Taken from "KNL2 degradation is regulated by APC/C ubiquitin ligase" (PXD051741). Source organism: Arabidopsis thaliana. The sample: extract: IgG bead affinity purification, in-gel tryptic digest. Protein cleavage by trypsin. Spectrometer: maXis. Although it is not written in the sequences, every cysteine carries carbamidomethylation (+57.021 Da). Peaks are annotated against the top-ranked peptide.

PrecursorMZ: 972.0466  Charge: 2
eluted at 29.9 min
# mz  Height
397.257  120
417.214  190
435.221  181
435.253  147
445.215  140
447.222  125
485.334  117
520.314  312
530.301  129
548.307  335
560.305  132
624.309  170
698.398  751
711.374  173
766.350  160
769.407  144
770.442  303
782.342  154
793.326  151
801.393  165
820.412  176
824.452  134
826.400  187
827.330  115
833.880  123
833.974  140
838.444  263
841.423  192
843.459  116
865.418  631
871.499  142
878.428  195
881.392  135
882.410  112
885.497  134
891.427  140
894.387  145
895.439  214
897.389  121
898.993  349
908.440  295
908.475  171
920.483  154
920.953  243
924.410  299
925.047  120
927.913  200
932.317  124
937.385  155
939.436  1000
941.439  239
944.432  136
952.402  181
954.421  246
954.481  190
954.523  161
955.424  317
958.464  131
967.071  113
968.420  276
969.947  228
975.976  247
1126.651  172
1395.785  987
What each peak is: 397.257: y3 +HLK, 1126.651: y10, 1395.785: y13 +PTA, 698.398: y13(2+), 833.974: y16(2+) +TGI, 435.221: b4, 548.307: b5 +I, 898.993: b17(2+), 417.214: b4-H2O, 530.301: b5-H2O, 520.314: a5
Possible sequences:
- IYTGIPTAHGALLTHHLK (90%)
Elemental formula: C90H143N25O23 | Calculated monoisotopic mass: 1942.0789 Da | Error: -0.1 ppm | Explained intensity: 26% | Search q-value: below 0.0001 | Neutral mass: 1942.079 Da | Residues the ladder does not order: I1-Y2, T3-G4, P6-A8, H9-H15, H16-L17